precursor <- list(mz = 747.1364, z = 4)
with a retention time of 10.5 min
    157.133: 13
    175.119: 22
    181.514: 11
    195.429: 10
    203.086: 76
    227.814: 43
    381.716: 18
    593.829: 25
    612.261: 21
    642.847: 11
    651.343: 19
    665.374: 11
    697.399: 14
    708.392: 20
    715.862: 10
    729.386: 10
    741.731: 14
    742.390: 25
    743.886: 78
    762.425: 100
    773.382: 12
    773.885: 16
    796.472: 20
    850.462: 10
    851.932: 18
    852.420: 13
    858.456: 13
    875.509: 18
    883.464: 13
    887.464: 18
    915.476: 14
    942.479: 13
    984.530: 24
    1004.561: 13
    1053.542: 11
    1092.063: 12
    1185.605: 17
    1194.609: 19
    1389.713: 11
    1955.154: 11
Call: IAQRLDVGMSNVNTPAGEGAEIPFGGTKR (90%)
PTMs: none | Precursor mass error: +0.9 ppm | Bonds covered: 12 of 28 | Measured neutral mass: 2984.516 Da
Fragment annotation: a2 157.133 | y1 175.119 | y7++ 381.716 | b12++ 642.847 | y6 665.374 | b6 697.399 | y15++ 743.886 | y7 762.425 | b7 796.472 | y8 875.509 | b9 984.530 | y9 1004.561 | b10-H2O 1053.542 | b11 1185.605 | y14 1389.713

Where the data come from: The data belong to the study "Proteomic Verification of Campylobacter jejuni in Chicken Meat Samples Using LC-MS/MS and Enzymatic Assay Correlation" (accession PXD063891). Recorded for this sample: material: bacterial colonies isolated from retail chicken meat; medium: selective agar, microaerobic, 37 °C; extract: whole-cell lysate, in-gel trypsin digest. Proteins were cut into peptides with trypsin. The spectra were recorded on Orbitrap Exploris 240.